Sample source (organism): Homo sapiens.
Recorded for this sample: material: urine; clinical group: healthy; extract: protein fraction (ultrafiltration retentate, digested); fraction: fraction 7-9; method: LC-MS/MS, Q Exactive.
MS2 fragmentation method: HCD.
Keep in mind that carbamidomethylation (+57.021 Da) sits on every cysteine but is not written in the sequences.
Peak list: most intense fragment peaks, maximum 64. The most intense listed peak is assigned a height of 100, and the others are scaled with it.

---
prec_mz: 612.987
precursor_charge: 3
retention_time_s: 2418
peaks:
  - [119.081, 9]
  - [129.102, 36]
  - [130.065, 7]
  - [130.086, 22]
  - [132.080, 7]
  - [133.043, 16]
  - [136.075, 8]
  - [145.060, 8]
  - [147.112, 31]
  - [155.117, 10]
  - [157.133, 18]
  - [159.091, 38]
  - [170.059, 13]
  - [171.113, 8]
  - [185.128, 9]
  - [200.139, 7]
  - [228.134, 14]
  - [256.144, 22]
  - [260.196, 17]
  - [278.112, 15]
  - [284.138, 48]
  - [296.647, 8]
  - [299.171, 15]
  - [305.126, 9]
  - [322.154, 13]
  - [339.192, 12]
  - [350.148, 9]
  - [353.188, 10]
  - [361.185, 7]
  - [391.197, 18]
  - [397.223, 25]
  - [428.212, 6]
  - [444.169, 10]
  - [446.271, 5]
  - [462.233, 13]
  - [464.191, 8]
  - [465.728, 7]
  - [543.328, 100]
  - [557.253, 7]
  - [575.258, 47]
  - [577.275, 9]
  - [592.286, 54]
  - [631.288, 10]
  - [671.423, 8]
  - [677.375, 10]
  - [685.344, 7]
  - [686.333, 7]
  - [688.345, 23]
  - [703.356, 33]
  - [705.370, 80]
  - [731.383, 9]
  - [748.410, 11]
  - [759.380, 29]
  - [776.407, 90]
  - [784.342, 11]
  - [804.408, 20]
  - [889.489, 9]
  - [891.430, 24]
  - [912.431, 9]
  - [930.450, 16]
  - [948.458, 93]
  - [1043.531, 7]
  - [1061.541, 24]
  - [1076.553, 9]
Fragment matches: y1 +K 147.11; y2 +L 260.20; y3 +W 446.27; y4 +P 543.33; y5 +C 703.36; y6 +T 804.41; y7 +S 891.43; y8 +G 948.46; y9 +I 1061.54; b4 592.29; b4^2 296.65; b5 +L 705.37; b5^2 353.19; b6 +A 776.41; b7 +I 889.49; y1-H2O 129.10; y1-NH3 130.09; y5-NH3 686.33; y8-H2O 930.45; y8-H2O^2 465.73; y9-H2O 1043.53; b4-NH3 575.26; b5-NH3 688.35; b6-NH3 759.38; a5 677.38; a6 748.41; internal-GS 145.06; internal-LA-CO 157.13; internal-IG 171.11; internal-LA 185.13; internal-NL-CO 200.14; internal-NL 228.13; internal-PW-CO 256.14; internal-YN 278.11; internal-PW 284.14; internal-NLA 299.17; internal-WY-CO 322.15; internal-WY 350.15; internal-YNL 391.20; internal-PWL 397.22; internal-CPW 444.17; internal-YNLA 462.23; internal-WYN 464.19; internal-CPWL 557.25; internal-WYNL 577.28; imm. C(cam) 133.04; imm. Y 136.08; imm. W 159.09
Best match: KWYNLAIGSTCPWLK
Posterior probability: 0.99
Modified residues: only the fixed ones
Cleavages seen: 11 of 14
Protein match: Protein AMBP (AMBP, P02760)
Protein positions: 43-57
Species: Homo sapiens
Measured neutral mass: 1835.939 Da
Order not fixed by the main ion series: K1-N4